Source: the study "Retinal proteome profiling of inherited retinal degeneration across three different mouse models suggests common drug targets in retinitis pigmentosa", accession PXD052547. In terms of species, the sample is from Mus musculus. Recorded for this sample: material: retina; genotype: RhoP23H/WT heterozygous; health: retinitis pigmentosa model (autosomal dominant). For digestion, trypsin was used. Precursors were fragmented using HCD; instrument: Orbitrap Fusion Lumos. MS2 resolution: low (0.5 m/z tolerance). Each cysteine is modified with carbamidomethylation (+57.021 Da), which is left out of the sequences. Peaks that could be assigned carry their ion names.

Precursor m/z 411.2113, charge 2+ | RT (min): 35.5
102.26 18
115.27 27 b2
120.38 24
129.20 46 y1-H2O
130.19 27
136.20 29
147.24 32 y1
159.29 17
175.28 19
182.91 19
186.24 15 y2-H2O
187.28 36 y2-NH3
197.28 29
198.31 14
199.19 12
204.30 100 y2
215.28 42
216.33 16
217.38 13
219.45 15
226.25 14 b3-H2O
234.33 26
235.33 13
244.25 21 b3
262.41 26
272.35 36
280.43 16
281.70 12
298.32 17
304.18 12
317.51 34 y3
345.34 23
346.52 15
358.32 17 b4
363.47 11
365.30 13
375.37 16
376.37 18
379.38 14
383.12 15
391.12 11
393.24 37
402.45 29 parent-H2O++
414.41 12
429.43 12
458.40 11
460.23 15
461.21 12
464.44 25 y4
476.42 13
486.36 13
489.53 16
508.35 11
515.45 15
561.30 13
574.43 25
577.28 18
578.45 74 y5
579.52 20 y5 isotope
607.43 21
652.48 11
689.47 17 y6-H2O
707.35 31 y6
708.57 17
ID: GGENFIGK
P(correct): 99%
Modified residues: none
Calculated mass: 820.4079 Da
Error: +0.2 ppm
Explained intensity: 38%
Bond coverage: 6 of 7
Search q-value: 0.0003
Protein: Tubby-related protein 1 (Tulp1, Q9Z273)
Species: Mus musculus
Measured neutral mass: 820.408 Da